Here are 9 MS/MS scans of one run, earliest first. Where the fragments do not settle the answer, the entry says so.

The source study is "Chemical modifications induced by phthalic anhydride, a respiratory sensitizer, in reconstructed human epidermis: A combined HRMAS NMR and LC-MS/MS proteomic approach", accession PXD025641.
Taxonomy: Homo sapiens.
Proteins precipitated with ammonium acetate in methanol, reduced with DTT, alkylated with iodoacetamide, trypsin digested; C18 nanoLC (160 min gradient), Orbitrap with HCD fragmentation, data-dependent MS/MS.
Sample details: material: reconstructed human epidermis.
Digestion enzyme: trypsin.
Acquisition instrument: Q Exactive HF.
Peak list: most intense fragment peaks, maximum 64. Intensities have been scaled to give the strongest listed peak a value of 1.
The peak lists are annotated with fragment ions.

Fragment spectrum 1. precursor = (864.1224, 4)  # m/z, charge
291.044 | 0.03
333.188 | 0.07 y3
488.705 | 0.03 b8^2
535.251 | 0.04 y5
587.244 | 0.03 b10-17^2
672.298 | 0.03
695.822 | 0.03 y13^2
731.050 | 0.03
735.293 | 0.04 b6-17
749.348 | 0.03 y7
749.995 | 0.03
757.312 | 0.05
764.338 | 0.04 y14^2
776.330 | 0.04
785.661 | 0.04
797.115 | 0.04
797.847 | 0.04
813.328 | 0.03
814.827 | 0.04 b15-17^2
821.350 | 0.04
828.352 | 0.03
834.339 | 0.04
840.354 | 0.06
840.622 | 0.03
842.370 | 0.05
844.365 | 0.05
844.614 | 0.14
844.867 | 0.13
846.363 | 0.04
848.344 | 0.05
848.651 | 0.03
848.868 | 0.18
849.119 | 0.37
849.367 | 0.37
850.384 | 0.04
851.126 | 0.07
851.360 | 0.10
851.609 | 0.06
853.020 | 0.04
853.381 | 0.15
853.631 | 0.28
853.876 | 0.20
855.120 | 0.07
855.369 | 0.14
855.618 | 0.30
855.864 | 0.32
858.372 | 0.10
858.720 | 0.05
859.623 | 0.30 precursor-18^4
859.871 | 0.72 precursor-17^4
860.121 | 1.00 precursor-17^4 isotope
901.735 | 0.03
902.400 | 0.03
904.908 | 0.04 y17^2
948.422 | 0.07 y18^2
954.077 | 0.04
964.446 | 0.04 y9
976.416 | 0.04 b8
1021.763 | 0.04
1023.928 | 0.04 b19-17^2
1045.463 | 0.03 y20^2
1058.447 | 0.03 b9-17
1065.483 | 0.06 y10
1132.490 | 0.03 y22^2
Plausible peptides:
#1 QGYHHEHSVDSSGHSGSHHSHTTSQGR(cit)SDASR (confidence 35%)

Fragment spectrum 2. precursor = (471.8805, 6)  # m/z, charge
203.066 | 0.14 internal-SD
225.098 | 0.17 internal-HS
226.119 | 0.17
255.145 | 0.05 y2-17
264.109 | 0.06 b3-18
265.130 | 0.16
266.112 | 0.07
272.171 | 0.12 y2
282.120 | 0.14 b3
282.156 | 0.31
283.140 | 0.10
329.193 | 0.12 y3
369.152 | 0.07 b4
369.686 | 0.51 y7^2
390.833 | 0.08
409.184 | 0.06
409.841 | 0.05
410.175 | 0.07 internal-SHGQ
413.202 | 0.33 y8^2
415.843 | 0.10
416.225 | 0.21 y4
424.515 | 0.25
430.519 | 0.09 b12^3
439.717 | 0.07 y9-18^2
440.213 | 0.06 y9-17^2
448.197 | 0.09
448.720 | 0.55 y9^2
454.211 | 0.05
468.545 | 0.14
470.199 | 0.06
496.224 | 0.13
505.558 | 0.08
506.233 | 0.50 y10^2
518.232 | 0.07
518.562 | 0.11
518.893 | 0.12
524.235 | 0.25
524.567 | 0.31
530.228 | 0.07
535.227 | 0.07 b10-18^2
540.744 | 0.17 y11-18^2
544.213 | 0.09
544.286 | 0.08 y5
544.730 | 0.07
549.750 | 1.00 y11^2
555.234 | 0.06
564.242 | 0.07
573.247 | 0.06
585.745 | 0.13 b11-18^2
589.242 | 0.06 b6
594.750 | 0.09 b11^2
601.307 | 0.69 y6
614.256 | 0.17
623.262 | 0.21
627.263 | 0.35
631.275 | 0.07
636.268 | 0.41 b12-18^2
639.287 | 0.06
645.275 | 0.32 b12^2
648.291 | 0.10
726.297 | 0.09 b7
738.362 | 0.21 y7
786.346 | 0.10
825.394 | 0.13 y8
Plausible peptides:
#1 SGHSGYHHSHTTPQ(deam)GRSDASHGQSGPR (confidence 45%)
#2 SGHSGYHHSHTTPQGRSDASHGQSGPR via the M+1 peak (confidence 45%)
A deamidated peptide is hard to tell from a heavier isotope of the unmodified one.
Taxon: Homo sapiens

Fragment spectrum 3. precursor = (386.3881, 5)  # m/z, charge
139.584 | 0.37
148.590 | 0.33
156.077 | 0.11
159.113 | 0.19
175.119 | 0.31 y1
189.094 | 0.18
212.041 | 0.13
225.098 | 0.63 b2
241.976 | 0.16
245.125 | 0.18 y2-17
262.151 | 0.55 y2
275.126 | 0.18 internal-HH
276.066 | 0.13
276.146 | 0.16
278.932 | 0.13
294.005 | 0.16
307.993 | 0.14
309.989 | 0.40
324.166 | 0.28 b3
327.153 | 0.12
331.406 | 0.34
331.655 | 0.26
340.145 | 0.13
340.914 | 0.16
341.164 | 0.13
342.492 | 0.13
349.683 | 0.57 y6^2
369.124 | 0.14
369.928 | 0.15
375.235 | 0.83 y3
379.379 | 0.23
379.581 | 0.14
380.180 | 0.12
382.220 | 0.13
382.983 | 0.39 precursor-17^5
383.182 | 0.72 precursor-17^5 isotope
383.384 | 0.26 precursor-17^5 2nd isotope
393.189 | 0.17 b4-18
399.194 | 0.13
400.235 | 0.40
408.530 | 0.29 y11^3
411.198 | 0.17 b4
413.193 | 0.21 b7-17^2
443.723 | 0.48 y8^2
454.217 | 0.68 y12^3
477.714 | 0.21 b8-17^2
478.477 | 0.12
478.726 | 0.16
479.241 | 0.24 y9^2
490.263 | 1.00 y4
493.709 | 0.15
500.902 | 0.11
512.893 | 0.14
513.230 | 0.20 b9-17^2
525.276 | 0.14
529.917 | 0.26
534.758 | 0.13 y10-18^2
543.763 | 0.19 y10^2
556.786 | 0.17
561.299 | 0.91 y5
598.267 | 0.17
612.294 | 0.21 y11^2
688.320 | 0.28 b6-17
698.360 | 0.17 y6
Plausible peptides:
#1 HSVSR(cit)HHEASTHADISR (confidence 90%)
Taxon: Homo sapiens

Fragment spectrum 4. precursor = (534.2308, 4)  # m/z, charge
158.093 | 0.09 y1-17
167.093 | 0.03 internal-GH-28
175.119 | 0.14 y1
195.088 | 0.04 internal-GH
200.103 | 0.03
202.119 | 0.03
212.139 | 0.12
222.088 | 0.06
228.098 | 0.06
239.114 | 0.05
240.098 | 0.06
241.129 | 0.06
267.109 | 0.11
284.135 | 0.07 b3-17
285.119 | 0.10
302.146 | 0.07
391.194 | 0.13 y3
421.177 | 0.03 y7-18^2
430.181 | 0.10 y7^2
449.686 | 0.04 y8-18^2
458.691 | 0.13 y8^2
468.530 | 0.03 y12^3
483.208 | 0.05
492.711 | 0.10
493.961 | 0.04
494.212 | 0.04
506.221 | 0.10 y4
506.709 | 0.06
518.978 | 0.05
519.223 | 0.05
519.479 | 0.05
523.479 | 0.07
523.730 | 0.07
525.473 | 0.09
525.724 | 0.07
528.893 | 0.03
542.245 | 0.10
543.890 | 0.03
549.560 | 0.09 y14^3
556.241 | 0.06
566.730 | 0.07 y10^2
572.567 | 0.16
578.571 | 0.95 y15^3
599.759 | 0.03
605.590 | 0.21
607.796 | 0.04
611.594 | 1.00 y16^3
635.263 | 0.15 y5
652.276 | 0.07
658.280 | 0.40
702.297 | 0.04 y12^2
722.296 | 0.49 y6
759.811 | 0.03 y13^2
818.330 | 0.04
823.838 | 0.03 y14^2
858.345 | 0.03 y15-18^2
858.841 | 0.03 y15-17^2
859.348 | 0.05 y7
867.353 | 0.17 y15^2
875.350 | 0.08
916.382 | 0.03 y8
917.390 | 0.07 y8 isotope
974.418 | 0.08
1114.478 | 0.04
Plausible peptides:
#1 GSRVSQDRDSEGHSEDSER via the M+1 peak (confidence 70%)
#2 GSRVSQ(deam)DRDSEGHSEDSER (confidence 20%)
A deamidated peptide is hard to tell from a heavier isotope of the unmodified one.
Taxon: Homo sapiens

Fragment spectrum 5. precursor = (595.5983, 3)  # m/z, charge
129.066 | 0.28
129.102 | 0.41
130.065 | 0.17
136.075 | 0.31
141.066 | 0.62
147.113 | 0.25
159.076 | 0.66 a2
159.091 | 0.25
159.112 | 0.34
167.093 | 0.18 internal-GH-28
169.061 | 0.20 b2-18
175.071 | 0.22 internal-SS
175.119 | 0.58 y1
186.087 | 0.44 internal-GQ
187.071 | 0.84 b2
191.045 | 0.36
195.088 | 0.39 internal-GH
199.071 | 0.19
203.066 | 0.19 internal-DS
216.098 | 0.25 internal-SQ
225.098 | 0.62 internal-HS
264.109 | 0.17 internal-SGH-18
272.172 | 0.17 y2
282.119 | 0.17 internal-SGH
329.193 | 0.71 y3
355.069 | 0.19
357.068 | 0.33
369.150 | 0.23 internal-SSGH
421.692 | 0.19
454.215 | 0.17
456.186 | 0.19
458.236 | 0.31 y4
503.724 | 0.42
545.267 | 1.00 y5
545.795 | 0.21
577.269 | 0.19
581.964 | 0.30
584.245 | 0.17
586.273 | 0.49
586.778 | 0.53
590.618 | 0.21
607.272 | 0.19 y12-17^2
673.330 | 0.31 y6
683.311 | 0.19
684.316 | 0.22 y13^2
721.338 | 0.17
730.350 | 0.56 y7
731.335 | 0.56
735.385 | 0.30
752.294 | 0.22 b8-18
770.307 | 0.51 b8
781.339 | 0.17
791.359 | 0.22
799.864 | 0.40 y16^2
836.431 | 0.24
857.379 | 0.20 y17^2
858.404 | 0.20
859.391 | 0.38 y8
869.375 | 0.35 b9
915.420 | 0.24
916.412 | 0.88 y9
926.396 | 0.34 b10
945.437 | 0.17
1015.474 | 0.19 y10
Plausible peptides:
#1 ADSSGHSQVGQ(deam)GQSEGPR (confidence 90%)
#2 ADSSGHSQVGQGQ(deam)SEGPR (confidence 5%)
Same sequence; the site is what is uncertain.
Taxon: Homo sapiens

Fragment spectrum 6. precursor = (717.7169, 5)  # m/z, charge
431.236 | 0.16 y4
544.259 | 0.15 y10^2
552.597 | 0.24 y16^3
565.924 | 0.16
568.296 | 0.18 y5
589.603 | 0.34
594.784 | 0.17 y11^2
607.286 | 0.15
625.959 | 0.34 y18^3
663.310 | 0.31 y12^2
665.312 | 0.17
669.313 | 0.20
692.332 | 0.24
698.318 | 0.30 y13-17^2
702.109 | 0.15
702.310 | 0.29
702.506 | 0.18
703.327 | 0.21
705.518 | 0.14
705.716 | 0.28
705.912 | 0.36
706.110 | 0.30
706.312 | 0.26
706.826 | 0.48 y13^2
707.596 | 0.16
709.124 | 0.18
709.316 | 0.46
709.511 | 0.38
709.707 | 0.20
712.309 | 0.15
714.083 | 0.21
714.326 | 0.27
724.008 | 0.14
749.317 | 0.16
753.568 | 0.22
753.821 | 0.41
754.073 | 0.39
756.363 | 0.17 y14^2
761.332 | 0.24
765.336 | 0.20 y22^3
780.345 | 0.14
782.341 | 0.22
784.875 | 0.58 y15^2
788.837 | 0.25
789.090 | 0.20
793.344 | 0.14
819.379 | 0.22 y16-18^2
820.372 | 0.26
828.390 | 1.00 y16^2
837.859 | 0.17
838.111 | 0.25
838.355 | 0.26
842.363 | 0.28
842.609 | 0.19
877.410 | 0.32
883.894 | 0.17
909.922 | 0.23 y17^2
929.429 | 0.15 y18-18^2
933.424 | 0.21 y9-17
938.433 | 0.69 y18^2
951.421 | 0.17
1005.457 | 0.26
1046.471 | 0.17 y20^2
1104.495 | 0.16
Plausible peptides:
#1 TTGRRGSGHSEYSDSEGYSGVSHTHSGHTHGQAR via the M+2 peak (confidence 90%)
Taxon: Homo sapiens

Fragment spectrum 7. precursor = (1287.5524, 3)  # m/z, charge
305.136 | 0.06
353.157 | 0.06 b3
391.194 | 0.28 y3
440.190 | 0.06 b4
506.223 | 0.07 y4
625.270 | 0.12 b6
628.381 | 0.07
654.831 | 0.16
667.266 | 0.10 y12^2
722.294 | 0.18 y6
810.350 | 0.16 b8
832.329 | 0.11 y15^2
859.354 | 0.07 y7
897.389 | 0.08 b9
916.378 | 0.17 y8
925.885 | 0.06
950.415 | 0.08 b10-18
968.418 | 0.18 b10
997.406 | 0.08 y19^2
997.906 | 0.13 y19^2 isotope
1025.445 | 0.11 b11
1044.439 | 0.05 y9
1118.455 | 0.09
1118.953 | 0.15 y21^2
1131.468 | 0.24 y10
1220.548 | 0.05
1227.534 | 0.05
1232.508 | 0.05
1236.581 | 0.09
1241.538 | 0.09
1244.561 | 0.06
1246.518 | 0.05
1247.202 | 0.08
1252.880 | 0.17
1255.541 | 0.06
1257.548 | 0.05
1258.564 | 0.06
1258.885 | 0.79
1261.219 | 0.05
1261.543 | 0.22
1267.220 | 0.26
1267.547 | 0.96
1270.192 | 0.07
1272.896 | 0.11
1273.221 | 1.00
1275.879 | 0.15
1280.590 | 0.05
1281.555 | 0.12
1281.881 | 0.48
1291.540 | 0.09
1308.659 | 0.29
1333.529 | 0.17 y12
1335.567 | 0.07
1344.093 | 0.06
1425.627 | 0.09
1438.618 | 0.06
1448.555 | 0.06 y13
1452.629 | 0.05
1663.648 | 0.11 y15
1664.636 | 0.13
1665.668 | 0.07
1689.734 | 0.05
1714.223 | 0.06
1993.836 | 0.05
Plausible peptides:
#1 HSQSGQGQSAGPRTSRN(deam)QGSSVSQDSDSQGHSEDSER via the M+2 peak (confidence 40%)
#2 HSQSGQGQSAGPRTSRNQGSSVSQDSDSQGHSEDSER via the M+3 peak (confidence 25%)
#3 HSQSGQGQSAGPRTSRNQ(deam)GSSVSQDSDSQGHSEDSER via the M+2 peak (confidence 20%)
A deamidated peptide is hard to tell from a heavier isotope of the unmodified one.
Taxon: Homo sapiens

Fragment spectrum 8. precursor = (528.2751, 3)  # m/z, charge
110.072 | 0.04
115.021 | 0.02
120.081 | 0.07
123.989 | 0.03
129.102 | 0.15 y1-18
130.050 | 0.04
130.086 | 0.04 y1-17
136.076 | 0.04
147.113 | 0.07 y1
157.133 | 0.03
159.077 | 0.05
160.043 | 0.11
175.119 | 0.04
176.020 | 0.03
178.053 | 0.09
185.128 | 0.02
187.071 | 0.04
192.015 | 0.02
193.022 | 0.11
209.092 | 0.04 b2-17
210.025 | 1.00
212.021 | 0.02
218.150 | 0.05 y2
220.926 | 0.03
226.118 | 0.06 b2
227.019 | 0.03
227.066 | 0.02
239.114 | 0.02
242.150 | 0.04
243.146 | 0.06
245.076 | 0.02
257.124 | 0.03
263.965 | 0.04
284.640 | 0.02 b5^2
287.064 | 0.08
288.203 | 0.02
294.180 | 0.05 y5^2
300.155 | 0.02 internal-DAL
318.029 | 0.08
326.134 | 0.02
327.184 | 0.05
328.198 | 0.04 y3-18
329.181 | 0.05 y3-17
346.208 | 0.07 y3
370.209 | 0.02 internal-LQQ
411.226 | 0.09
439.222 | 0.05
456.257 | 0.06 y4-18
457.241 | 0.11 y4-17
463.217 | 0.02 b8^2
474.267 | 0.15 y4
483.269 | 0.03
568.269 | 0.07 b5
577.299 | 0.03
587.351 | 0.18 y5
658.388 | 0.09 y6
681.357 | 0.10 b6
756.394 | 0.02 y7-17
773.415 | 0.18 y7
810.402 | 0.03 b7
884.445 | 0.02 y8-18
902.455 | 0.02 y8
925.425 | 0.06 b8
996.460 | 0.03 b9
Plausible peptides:
#1 N(-nh3)KLNDLEDALQQAK (confidence 40%)
#2 NKLN(-nh3)DLEDALQQAK (confidence 35%)
Same sequence; the site is what is uncertain.

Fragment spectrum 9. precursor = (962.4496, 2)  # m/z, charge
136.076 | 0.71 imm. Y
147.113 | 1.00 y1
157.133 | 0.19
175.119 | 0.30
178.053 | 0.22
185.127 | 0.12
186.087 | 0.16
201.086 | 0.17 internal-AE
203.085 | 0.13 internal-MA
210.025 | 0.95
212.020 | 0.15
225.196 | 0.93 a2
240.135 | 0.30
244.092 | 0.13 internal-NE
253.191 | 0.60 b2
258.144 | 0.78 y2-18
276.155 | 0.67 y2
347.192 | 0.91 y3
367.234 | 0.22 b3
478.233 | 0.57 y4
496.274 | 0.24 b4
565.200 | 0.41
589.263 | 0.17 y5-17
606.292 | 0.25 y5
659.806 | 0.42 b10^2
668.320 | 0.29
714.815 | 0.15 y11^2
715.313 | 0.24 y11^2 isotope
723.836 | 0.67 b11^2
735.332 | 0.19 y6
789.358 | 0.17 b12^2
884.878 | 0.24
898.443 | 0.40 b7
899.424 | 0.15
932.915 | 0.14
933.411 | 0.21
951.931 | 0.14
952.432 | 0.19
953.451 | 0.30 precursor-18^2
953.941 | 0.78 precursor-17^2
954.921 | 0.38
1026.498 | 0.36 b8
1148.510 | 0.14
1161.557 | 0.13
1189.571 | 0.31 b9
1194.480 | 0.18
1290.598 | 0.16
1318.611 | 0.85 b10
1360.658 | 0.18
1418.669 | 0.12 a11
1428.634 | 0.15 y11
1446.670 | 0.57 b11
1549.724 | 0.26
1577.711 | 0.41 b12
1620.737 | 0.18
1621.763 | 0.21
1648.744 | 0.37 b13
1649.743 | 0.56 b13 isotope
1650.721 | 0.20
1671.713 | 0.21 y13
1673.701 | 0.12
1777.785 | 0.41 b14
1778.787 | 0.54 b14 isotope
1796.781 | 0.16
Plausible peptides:
#1 (+26)-ILNEMRDQYEQMAEK (confidence 75%)